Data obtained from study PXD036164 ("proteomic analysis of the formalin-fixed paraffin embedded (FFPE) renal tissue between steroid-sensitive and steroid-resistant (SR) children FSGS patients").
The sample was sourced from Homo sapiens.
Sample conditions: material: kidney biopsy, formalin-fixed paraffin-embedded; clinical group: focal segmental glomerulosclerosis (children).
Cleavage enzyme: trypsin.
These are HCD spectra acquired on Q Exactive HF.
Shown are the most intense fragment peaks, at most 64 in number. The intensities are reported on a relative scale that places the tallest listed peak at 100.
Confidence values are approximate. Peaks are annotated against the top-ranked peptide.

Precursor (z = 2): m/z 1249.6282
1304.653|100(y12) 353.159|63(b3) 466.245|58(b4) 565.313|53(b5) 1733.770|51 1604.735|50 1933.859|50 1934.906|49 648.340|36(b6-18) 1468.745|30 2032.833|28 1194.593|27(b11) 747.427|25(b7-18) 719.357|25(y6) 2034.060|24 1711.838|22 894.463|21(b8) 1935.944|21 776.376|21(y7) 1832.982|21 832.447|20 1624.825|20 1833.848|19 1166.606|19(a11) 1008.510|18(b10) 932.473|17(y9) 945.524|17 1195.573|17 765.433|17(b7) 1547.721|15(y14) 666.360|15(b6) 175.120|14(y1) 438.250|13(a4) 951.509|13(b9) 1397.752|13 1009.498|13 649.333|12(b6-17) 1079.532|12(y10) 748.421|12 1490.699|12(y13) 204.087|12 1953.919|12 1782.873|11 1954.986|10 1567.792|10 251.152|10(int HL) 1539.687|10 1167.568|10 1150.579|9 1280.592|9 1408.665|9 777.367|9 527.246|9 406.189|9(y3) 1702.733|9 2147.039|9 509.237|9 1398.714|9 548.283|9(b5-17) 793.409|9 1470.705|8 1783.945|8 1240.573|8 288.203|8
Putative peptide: TNHLVTVEGGWPQFGVGAEIC(cam)AR
Conf.: firm, 99%
Matched intensity: 49%
Organism: Homo sapiens
Residues the ladder does not order: T1-H3, P12-Q13, G15-V16, A18-I20, C21-A22